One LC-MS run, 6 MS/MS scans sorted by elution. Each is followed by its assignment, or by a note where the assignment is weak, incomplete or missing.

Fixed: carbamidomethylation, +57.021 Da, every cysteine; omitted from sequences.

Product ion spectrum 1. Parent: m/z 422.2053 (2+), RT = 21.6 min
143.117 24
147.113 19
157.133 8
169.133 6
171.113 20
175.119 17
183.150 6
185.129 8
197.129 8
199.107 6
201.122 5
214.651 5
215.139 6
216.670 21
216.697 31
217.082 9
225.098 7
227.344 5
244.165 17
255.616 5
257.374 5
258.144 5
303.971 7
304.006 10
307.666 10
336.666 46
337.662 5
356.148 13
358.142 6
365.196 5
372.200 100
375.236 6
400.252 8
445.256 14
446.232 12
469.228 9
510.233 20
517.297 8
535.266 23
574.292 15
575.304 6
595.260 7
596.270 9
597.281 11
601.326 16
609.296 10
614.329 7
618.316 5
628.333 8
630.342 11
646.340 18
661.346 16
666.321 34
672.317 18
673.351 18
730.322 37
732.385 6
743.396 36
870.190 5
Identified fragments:
ion	m/z
y1	175.119
y4	510.233
y6	730.322
b2	171.113
y4-CH4SO	446.232
y5-CH4SO	609.296
y6-CH4SO	666.321
a2	143.117
Best hit: LGYSM[Oxidation]TR (0.65)

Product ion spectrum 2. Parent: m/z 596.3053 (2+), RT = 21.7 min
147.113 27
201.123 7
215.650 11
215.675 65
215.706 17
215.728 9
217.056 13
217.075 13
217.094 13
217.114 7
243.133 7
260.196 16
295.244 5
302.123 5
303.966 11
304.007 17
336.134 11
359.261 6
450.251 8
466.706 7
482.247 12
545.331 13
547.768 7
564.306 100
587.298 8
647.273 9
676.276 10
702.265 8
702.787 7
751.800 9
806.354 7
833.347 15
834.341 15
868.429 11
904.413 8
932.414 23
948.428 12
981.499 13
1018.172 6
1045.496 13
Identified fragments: -
Best hit: no reliable match

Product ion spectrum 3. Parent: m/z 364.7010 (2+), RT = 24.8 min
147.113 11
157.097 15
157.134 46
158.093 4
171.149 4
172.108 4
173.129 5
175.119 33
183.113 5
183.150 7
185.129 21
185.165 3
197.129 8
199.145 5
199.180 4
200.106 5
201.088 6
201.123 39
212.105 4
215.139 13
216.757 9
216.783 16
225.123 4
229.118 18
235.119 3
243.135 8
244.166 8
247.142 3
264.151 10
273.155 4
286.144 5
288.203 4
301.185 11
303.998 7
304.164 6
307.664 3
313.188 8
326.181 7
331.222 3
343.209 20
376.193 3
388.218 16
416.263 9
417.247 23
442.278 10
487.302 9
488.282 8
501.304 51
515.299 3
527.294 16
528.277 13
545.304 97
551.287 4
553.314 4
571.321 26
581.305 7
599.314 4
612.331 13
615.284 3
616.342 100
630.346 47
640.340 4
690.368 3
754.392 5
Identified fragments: -
Best hit: no confident match

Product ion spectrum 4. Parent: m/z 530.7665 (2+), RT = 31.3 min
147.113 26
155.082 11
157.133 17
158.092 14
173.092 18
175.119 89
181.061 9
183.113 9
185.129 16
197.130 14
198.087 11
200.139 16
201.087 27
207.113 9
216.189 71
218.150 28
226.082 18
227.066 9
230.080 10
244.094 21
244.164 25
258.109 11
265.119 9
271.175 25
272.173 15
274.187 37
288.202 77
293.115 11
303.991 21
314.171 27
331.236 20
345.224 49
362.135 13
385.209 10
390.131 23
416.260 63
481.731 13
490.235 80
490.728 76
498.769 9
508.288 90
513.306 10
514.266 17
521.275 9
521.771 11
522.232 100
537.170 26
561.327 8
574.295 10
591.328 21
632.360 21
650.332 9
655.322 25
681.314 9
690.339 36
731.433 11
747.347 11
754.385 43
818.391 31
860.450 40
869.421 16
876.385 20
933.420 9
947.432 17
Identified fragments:
ion	m/z
y1	175.119
y2	274.187
y6	690.339
y8	860.450
b2	201.087
b3	258.109
y1-NH3	158.092
a2	173.092
Best hit: AEGLSEAEVR (0.65)
Likely co-fragmented peptide: QDYM[Oxidation]YAVR, charge 2, m/z 531.24; its peaks: b2 244.094, y3 345.224, y4 508.288, y5 655.322, y6 818.391

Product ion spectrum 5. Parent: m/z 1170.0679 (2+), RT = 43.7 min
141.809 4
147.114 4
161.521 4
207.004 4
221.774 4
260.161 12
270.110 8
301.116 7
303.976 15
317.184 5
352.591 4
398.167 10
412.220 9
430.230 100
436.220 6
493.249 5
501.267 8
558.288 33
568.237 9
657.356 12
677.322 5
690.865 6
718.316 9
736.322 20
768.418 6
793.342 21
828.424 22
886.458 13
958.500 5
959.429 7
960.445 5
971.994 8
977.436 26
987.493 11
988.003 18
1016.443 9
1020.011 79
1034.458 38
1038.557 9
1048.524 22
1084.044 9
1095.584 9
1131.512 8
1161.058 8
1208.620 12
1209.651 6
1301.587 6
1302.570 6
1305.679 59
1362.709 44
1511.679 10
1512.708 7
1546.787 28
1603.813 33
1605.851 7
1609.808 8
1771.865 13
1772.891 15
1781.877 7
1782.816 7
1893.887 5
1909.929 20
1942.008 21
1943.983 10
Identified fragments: -
Best hit: none found

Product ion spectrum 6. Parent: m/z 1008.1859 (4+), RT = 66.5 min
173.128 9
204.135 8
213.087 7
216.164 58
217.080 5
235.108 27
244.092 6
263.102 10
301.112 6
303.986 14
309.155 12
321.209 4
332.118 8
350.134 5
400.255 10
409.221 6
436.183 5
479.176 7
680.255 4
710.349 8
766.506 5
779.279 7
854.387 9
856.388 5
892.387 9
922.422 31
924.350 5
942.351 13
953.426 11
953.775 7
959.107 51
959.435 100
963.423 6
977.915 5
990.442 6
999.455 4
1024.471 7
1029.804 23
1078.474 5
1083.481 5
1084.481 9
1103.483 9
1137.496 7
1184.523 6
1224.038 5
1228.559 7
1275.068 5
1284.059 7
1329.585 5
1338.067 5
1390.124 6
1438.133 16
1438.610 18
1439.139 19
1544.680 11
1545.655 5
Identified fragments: -
Best hit: unidentified

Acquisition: Sample source (organism): Bos taurus. Conditions of this sample: material: hypothalamic arcuate nucleus. Enzyme: trypsin. Acquisition details: instrument Q Exactive HF, fragmentation HCD.